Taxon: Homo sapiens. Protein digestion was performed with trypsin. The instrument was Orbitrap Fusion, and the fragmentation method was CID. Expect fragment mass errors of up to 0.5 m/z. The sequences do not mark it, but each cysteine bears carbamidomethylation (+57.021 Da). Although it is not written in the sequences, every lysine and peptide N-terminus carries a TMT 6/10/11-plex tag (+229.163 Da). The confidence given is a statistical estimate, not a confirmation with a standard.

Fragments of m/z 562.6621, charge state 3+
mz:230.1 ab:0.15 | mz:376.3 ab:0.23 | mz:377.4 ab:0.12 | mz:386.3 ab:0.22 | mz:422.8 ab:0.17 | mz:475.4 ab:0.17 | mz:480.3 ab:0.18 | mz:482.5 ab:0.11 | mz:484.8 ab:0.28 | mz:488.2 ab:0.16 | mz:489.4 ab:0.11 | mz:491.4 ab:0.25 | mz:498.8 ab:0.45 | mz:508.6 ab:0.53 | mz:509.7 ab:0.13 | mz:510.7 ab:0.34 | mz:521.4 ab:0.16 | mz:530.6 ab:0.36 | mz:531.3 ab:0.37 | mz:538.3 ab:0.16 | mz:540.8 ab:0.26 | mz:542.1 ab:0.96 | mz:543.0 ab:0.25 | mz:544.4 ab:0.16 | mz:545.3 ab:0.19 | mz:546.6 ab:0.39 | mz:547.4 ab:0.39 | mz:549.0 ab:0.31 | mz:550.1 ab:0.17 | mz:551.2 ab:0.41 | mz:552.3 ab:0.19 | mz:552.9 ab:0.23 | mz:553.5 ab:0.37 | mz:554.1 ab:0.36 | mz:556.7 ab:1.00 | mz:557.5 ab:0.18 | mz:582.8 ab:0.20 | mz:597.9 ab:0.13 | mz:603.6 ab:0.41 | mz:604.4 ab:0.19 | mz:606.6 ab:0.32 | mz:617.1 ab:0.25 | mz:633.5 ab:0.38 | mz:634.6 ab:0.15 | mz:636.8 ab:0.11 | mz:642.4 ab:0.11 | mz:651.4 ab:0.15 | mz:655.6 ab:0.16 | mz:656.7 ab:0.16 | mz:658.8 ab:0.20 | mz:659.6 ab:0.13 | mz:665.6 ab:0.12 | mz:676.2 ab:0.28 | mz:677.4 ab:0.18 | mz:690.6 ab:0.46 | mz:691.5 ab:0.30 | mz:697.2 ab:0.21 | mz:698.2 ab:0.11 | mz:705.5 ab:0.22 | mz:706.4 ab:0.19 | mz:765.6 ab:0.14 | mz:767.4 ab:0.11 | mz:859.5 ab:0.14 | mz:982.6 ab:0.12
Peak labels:
- 376.3: y1
- 475.4: y2
- 546.6: y3
- 603.6: y4
- 690.6: y5
- 491.4: y8^2
- 705.5: b4
- 859.5: b6
- 498.8: b7^2
- 606.6: b10^2
- 530.6: a3
- 604.4: y4 M+1
Proposed peptides:
1. LQSFPGHSGAVK, very high
Modified residues: only the fixed ones
Chemical formula: C71[13C]8H126N18[15N]2O20
Cleavages seen: 7 of 11
Protein match: WD repeat-containing protein 81 (WDR81, Q562E7)
Taxon: Homo sapiens
Residues the ladder does not order: L1-F4, P5-G6